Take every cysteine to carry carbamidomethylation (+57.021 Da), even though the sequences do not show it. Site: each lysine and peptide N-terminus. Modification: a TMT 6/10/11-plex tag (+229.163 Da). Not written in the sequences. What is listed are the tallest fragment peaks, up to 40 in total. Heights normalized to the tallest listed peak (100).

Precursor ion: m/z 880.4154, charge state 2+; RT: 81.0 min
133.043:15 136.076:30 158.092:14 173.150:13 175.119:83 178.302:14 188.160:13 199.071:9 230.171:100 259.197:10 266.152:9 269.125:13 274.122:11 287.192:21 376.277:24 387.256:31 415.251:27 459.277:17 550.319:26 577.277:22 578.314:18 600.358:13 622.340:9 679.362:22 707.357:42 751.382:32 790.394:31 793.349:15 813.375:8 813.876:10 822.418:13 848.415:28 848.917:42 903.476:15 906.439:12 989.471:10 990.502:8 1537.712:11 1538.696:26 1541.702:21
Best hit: GQYEM[Oxidation]LSECLER
Confidence: 0.99
Other candidates: nothing close
Modifications: oxidation on M5; Formula: C70[13C]4H119N18[15N]O26S2; Mass error: +2.4 ppm; Intensity explained: 69%; Backbone bonds with an ion: 8 of 11; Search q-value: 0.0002; Protein's organism: Mus musculus; Measured neutral mass: 1758.816 Da
Peak annotations: 175.119 is y1, 577.277 is y4, 793.349 is y6, 906.439 is y7, 287.192 is b1, 415.251 is b2, 578.314 is b3, 707.357 is b4, 158.092 is y1-NH3, 989.471 is y8-CH4SO, 790.394 is b5-CH4SO, 903.476 is b6-CH4SO, 259.197 is a1, 387.256 is a2, 550.319 is a3, 679.362 is a4, 848.415 is precursor-CH4SO 2+, 133.043 is immonium C(cam), 136.076 is immonium Y, 230.171 is tag ion, 848.917 is precursor-CH4SO 2+ M+1

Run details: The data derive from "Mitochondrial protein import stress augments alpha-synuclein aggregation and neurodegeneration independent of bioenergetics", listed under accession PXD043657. Origin (species): Mus musculus. Sample conditions: material: spinal cord, Triton X-100 insoluble fraction; extract: 0.5% Triton X-100 insoluble fraction. The proteins underwent trypsin digestion. Mass spectrometer: Orbitrap Fusion Lumos.